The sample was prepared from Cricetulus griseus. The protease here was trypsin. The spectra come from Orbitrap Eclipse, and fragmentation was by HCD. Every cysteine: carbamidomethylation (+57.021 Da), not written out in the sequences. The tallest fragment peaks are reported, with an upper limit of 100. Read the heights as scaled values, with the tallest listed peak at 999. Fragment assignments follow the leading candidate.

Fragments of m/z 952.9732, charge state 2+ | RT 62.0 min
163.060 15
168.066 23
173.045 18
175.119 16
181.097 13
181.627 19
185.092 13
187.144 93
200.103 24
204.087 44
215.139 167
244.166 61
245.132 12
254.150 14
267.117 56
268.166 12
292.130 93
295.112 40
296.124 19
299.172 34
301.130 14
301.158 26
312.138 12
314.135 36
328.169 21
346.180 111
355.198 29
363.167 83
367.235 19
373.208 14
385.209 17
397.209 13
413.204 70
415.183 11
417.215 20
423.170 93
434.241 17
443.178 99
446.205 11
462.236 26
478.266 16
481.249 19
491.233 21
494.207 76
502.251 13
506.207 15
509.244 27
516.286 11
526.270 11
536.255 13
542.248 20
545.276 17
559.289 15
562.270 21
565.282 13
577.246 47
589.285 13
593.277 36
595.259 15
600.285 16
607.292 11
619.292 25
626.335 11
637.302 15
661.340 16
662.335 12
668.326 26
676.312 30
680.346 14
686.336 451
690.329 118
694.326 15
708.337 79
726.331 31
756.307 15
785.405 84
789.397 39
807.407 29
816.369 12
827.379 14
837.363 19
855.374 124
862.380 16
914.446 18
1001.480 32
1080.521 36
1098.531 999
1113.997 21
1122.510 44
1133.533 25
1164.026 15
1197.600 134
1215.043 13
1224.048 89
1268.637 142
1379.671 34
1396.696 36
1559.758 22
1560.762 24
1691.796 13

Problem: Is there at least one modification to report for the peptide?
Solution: No reportable modification.

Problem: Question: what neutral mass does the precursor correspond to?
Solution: 1903.932 Da, i.e. (m/z − 1.00728) × 2.

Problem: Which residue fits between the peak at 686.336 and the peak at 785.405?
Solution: Gap of 99.069 observed, consistent with residue mass 99.068 for valine (V).

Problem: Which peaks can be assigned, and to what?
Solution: 244.17 y2; 373.21 y3; 502.25 y4; 589.29 y5; 686.34 y6; 785.41 y7; 914.45 y8; 1001.48 y9; 1098.53 y10; 1197.60 y11; 1268.64 y12; 1396.70 y13; 1559.76 y14; 215.14 b2; 346.18 b3; 509.24 b4; 637.30 b5; 708.34 b6; 807.41 b7; 355.20 y3-H2O; 668.33 y6-H2O; 1080.52 y10-H2O; 1379.67 y13-NH3; 328.17 b3-H2O; 491.23 b4-H2O; 619.29 b5-H2O; 690.33 b6-H2O; 789.40 b7-H2O; 187.14 a2; 481.25 a4; 680.35 a6; 185.09 internal PS; 200.10 internal QA; 245.13 internal IM; 267.12 internal MY-CO; 268.17 internal AVP; 292.13 internal YQ; 295.11 internal MY; 296.12 internal PSE-H2O; 299.17 internal QAV; 314.14 internal PSE; 363.17 internal YQA; 413.20 internal VPSE; 423.17 internal MYQ; 443.18 internal PSEE; 462.24 internal YQAV; 494.21 internal MYQA; 536.26 internal IMYQ; 1560.76 y14 M+1

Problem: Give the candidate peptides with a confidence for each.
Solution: TIMYQAVPSEVPSEEPK
Probability: 99%